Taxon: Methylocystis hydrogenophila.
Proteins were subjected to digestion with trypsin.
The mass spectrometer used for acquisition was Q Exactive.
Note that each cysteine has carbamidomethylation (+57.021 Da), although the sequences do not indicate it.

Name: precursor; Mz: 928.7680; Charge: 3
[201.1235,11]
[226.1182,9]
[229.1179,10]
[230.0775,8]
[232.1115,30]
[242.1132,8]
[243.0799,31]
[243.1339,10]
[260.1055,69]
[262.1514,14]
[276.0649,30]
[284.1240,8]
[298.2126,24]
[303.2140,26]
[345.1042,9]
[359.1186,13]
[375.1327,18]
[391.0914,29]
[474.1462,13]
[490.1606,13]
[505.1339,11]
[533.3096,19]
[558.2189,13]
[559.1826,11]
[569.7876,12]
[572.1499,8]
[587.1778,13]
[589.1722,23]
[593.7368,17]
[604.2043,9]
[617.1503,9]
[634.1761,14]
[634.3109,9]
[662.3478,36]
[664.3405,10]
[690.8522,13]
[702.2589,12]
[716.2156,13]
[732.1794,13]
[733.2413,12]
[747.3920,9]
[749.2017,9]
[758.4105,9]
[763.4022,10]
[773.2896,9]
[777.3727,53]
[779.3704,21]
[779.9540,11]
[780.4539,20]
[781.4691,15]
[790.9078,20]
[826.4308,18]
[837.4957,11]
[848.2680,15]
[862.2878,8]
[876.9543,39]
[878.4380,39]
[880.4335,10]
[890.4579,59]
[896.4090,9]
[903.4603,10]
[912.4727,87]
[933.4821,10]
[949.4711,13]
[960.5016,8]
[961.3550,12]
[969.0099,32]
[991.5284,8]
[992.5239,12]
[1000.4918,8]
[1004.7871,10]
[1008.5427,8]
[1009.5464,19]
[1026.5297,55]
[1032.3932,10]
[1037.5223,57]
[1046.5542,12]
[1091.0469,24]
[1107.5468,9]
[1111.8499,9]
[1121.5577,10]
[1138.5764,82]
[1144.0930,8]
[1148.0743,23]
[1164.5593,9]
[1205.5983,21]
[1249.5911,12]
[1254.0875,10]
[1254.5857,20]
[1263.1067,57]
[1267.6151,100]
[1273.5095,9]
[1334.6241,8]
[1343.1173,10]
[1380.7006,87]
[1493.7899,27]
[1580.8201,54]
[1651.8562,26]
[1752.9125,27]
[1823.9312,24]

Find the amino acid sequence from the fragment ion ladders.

The 3+ precursor at m/z 928.7680 corresponds to a neutral mass of 2783.282 Da.

y ladder (C-terminus first), start = water + proton (19.018):
y2 303.2140: +284.1962 = a gap, perhaps K + R
y4 533.3096: +230.0956 = a gap, perhaps E + T, or M + V
y5 662.3478: +129.0382 = E
y6 777.3727: +115.0249 = D
y7 890.4579: +113.0852 = L/I
y8 1037.5223: +147.0644 = F
y9 1138.5764: +101.0541 = T
y10 1267.6151: +129.0387 = E
y11 1380.7006: +113.0855 = L/I
y12 1493.7899: +113.0893 = L/I
y13 1580.8201: +87.0302 = S
y14 1651.8562: +71.0361 = A
y15 1752.9125: +101.0563 = T
y16 1823.9312: +71.0187 = A
From the end of the y ladder to the whole peptide (MH+): 960.36 = unidentified residues

b ladder as read from the N-terminus, with a proton (1.007) as the base:
b2 260.1055: +259.0982 = a gap, perhaps C(+57.02) + V, or M + Q
b3 375.1327: +115.0272 = D
b4 490.1606: +115.0279 = D
b5 604.2043: +114.0437 = N
b6 733.2413: +129.0370 = E
b7 848.2680: +115.0267 = D
b8 961.3550: +113.0870 = L/I
b9 1032.3932: +71.0382 = A

What the steps support is {259.0982}DDNEDLATASLLETFLDE{230.0956}{284.1962}; they leave the rest open. Each L may be isoleucine.

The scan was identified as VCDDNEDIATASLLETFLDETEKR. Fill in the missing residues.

259.0982: VC(cam), 259.099 by calculation
230.0956: TE, 230.090 by calculation
284.1962: KR, 284.196 by calculation
Its calculated mass is 2783.281 Da, and the precursor gives 2783.282.

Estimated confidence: 99%
Fragment ions:
201.12 → internal SL
229.12 → internal DI
230.08 → internal DN
232.11 → a2
243.13 → internal LE
260.11 → b2
276.06 → internal CD
303.21 → y2
345.10 → internal DDN
359.12 → internal DNE
375.13 → b3
391.09 → internal CDD
474.15 → internal DDNE
490.16 → b4
505.13 → internal CDDN
533.31 → y4
569.79 → y9++
587.18 → b5-NH3
604.20 → b5
634.31 → y10++
662.35 → y5
690.85 → y11++
716.22 → b6-NH3
733.24 → b6
747.39 → y12++
777.37 → y6
790.91 → y13++
826.43 → y14++
848.27 → b7
876.95 → y15++
890.46 → y7
903.46 → y16-H2O++
912.47 → y16++
960.50 → y17-NH3++
961.36 → b8
969.01 → y17++
1026.53 → y18++
1032.39 → b9
1037.52 → y8
1091.05 → y19++
1121.56 → y9-NH3
1138.58 → y9
1148.07 → y20++
1205.60 → y21++
1249.59 → y10-H2O
1254.09 → y22-H2O++
1254.59 → y22-NH3++
1263.11 → y22++
1267.62 → y10
1273.51 → b12-H2O
1343.12 → y23++
1380.70 → y11
1493.79 → y12
1580.82 → y13
1651.86 → y14
1752.91 → y15
1823.93 → y16